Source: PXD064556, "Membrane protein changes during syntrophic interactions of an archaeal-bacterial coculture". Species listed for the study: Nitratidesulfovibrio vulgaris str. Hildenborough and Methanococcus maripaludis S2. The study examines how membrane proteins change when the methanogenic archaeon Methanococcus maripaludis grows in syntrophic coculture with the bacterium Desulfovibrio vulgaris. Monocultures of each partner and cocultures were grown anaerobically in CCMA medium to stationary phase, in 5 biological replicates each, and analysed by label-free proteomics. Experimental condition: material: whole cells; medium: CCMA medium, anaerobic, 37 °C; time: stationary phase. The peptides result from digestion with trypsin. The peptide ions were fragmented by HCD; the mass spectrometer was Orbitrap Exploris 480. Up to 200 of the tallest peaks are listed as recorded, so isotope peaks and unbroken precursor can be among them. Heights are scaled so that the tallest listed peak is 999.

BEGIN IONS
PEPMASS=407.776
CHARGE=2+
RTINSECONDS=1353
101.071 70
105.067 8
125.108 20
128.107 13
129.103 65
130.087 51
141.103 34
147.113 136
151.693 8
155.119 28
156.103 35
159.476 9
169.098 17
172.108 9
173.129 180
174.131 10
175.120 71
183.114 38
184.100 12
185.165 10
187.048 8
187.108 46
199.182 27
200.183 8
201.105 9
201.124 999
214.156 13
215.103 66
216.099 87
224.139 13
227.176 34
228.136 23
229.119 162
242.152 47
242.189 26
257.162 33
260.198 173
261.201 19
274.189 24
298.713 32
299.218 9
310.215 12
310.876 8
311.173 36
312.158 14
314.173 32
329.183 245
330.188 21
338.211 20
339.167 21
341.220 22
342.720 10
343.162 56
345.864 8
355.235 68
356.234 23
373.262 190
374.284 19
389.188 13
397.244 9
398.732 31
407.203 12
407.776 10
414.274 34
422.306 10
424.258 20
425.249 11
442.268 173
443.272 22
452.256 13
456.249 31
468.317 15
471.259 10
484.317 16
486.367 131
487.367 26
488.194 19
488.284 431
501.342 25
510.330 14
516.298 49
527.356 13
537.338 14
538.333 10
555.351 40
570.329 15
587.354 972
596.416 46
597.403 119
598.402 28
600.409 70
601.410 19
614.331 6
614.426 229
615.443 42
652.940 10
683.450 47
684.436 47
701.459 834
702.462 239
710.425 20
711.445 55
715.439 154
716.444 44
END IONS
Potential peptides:
#1 LSQLILK | 0.99
PTMs: none; Molecular formula: C38H71N9O10; Monoisotopic mass: 813.5324 Da; Matched intensity: 57%; Bond coverage: 6 of 6; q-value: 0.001; Protein: 5-amino-6-(D-ribitylamino)uracil--L-tyrosine 4-hydroxyphenyl transferase 2 (cofH2, Q6M160); Residues: 299-305; Species: Methanococcus maripaludis; Precursor neutral mass: 813.537 Da
Matched peaks: 101.071 [imm(Q)]; 129.103 [y1-H2O]; 130.087 [y1-NH3]; 147.113 [y1]; 173.129 [a2]; 174.131 [a2 isotope]; 183.114 [b2-H2O]; 199.182 [internal LI-CO]; 200.183 [internal LI-CO isotope]; 201.124 [b2]; 214.156 [internal QL-CO]; 216.099 [internal SQ]; 227.176 [internal LI]; 242.152 [internal QL]; 242.189 [y2-H2O]; 260.198 [y2]; 261.201 [y2 isotope]; 311.173 [b3-H2O]; 312.158 [b3-NH3]; 329.183 [b3]; 330.188 [b3 isotope]; 342.720 [y6-NH3++]; 355.235 [internal QLI]; 407.776 [precursor++]; 414.274 [a4]; 424.258 [b4-H2O]; 442.268 [b4]; 443.272 [b4 isotope]; 468.317 [internal QLIL]; 486.367 [y4]; 487.367 [y4 isotope]; 527.356 [a5]; 537.338 [b5-H2O]; 555.351 [b5]; 597.403 [y5-NH3]; 598.402 [y5-NH3 isotope]; 614.426 [y5]; 683.450 [y6-H2O]; 684.436 [y6-NH3]; 701.459 [y6]; 702.462 [y6 isotope]
Likely co-fragmented peptide: VDVQLLK (2+), giving 215.103 [b2]; 314.173 [b3]; 501.342 [y4]; 600.409 [y5]; 715.439 [y6]